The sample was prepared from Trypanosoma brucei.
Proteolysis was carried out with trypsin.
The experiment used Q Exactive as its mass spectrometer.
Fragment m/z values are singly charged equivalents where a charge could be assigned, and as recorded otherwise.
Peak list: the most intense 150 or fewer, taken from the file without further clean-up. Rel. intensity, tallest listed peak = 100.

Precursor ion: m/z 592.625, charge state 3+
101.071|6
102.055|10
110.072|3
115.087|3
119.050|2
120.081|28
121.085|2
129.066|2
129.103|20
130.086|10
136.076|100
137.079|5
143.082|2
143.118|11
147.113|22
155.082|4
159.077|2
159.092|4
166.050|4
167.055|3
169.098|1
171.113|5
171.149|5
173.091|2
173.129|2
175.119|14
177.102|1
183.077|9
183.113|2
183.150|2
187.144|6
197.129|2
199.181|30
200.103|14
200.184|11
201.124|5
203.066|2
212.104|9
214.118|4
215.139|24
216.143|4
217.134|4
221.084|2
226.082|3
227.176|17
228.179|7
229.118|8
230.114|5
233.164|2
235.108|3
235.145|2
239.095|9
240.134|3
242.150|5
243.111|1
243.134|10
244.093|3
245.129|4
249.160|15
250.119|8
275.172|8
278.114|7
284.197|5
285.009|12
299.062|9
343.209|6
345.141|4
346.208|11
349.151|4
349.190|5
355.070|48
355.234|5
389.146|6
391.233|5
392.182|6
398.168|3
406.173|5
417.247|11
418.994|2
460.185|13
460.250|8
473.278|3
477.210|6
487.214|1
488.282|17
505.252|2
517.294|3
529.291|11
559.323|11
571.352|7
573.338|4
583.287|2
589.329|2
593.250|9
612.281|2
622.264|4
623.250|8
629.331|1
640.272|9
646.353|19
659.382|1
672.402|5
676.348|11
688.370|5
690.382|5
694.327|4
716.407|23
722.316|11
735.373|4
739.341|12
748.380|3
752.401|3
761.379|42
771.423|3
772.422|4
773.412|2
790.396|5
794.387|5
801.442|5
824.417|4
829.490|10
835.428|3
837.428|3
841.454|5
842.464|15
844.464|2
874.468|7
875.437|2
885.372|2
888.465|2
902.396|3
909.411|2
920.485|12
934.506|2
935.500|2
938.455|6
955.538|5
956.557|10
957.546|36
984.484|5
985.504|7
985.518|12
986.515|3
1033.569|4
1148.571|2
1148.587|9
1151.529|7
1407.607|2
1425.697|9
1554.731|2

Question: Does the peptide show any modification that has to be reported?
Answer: No, none.

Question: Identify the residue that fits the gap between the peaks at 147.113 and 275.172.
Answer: Observed 128.059, residue mass 128.059, matched to glutamine (Q).

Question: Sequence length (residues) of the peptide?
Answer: It contains 16 residues.

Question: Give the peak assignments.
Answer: 147.113 [y1 +K], 275.172 [y2 +Q], 346.208 [y3 +A], 417.247 [y4 +A], 488.282 [y5 +A], 559.323 [y6 +A], 646.353 [y7 +S], 761.379 [y8 +D], 874.468 [y9 +L], 824.417 [y15²⁺], 243.111 [b2 +QN], 406.173 [b3 +Y], 477.210 [b4 +A], 640.272 [b5 +Y], 739.341 [b6 +V], 902.396 [b7 +Y], 129.103 [y1-H2O], 130.086 [y1-NH3], 629.331 [y7-NH3], 226.082 [b2-NH3], 389.146 [b3-NH3], 460.185 [b4-NH3], 622.264 [b5-H2O], 623.250 [b5-NH3], 722.316 [b6-NH3], 885.372 [b7-NH3], 101.071 [a1], 612.281 [a5], 212.104 [int. SAA-H2O], 214.118 [int. AAA], 230.114 [int. SAA], 345.141 [int. DSAA], 349.151 [int. NYA], 392.182 [int. YLD], 398.168 [int. YAY], 136.076 [imm Y], 137.079 [imm Y 13C]

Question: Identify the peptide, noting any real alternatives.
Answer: QNYAYVYLDSAAAAQK
Confidence in the match: firm

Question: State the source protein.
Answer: RNA-binding protein (Tb11.01.5590, Q382D5), residues 190 to 205; it is shared, with other genes numbering 1.

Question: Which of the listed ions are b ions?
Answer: b2, b3, b4, b5, b6 and b7.

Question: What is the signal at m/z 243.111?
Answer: m/z 243.111 represents b2, namely the first 2 residues (QN), charge 1+.

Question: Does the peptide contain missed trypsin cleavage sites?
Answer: None.